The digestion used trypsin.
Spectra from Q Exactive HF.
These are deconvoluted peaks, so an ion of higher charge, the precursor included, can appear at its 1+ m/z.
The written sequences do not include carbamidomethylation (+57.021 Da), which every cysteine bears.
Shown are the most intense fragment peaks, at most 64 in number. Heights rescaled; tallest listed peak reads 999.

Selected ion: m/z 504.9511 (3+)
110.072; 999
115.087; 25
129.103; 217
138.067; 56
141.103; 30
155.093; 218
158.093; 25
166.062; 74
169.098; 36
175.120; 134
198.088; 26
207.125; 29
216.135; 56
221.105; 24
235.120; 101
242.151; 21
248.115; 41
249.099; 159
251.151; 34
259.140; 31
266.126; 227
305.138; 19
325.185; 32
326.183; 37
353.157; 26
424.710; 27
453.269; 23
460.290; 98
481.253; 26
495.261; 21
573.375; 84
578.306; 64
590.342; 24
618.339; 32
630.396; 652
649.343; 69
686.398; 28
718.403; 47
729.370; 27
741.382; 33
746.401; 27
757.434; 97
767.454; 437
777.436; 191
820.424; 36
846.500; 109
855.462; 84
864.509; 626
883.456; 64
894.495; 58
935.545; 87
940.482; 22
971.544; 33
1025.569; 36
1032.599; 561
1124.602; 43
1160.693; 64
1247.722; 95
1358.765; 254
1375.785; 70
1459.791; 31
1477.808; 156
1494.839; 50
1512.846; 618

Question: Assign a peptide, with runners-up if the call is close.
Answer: HQSKPAPHGLALTR
Certainty: 0.99
Also possible: none

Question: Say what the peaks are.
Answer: y_1 (175.12); y_4 (460.29); y_5 (573.38); y_6 (630.40); y_7 (767.45); y_8 (864.51); y_9 (935.55); y_10 (1032.60); y_11 (1160.69); y_12 (1247.72); y_13 (1375.79); b_2 (266.13); b_3 (353.16); b_4 (481.25); b_5 (578.31); b_6 (649.34); b_7 (746.40); b_8 (883.46); b_9 (940.48); b_11 (1124.60); y_1-NH3 (158.09); y_2-NH3 (259.14); y_8-H2O (846.50); y_13-NH3 (1358.77); b_2-H2O (248.12); b_2-NH3 (249.10); b_7-NH3 (729.37); a_7 (718.40); a_8 (855.46); precursor (1512.85); int PA-CO (141.10); int PA (169.10); int PH-CO (207.13); int SK (216.14); int PH (235.12); int GLA (242.15); imm(H) (110.07)

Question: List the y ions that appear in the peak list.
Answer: y1, y4, y5, y6, y7, y8, y9, y10, y11, y12 and y13.

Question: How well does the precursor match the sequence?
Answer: theoretical_mz=504.9513; error=-0.4 ppm.

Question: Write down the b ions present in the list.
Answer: b2, b3, b4, b5, b6, b7, b8, b9 and b11.